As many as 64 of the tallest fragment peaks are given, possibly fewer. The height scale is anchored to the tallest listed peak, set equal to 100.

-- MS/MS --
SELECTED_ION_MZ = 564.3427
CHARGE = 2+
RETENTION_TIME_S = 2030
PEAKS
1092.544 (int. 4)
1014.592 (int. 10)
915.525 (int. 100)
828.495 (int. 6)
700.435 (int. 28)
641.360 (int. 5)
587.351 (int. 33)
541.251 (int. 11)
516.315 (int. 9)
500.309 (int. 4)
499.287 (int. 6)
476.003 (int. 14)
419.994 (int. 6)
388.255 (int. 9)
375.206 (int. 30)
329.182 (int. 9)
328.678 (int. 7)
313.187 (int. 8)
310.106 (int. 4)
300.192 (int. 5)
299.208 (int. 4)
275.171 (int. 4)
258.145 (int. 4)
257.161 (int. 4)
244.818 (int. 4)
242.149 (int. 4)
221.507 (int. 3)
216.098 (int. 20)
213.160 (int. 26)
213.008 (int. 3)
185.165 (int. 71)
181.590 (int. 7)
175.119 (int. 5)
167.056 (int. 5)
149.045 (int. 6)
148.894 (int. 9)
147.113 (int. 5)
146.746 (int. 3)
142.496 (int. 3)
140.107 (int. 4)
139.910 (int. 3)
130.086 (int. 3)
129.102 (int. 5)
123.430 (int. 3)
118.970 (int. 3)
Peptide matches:
#1 LVSQIAQLQK (secure)
Modified residues: none; Bond coverage: 9 of 9; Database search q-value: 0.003; Source protein: Uncharacterized protein (NVIE_002240, A0A060HCG6); Protein positions: 100-109; Neutral mass: 1126.671 Da; Residues whose order the peaks leave open: none
Assignments:
915.525  y8+
185.165  a2+
587.351  y5+
700.435  y6+
213.160  b2+
216.098  internal SQ
1014.592  y9+
329.182  internal SQI
516.315  y4+
388.255  y3+
313.187  internal QIA
828.495  y7+
499.287  y4-NH3+
147.113  y1+
129.102  y1-H2O+
300.192  b3+
275.171  y2+
242.149  internal QI
257.161  y2-H2O+
258.145  y2-NH3+
130.086  y1-NH3+

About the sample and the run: Conditions of this sample: organism: Acanthamoeba castellanii; extract: acid-extracted histones. Protease used: trypsin. Mass spectrometer Orbitrap Fusion Lumos, fragmentation HCD.